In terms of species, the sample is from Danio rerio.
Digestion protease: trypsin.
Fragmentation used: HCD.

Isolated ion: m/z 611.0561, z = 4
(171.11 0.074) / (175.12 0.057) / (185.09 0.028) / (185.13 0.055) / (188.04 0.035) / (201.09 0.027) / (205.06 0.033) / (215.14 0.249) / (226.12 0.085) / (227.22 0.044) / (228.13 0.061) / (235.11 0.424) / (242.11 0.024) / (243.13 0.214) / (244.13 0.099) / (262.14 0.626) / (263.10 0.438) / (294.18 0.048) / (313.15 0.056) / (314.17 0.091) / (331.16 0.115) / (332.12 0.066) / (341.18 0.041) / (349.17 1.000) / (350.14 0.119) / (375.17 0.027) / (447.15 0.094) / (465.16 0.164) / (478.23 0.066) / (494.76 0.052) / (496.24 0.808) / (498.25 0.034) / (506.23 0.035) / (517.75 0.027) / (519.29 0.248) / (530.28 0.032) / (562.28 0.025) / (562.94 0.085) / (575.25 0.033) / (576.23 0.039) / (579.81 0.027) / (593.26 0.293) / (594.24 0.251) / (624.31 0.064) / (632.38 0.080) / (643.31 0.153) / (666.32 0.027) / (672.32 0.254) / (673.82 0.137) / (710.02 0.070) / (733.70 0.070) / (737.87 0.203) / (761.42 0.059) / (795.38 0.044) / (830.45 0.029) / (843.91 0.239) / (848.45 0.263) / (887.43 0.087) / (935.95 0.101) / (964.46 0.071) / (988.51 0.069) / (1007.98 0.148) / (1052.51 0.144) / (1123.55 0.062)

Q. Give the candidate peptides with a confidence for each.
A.
  LEALSGPSPDKPALSEEEMERR | confident

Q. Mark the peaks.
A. 175.12 is y1, 215.14 is a2, 242.11 is int. SGP, 243.13 is b2, 314.17 is b3, 341.18 is int. PDK, 562.94 is y14^3, 624.31 is y16^3, 643.31 is y17^3, 672.32 is y18^3, 673.82 is y11^2, 710.02 is y19^3, 733.70 is y20^3, 737.87 is y12^2, 795.38 is y13^2, 843.91 is y14^2, 887.43 is y15^2, 935.95 is y16^2, 964.46 is y17^2, 1007.98 is y18^2
Probable second peptide in the scan: VAGM[+15.9949]SELPGAFK [z=2] - 171.11 is b2, 228.13 is b3, 294.18 is y2, 375.17 is b4, 519.29 is y5, 632.38 is y6, 761.42 is y7, 848.45 is y8, 1052.51 is y10, 1123.55 is y11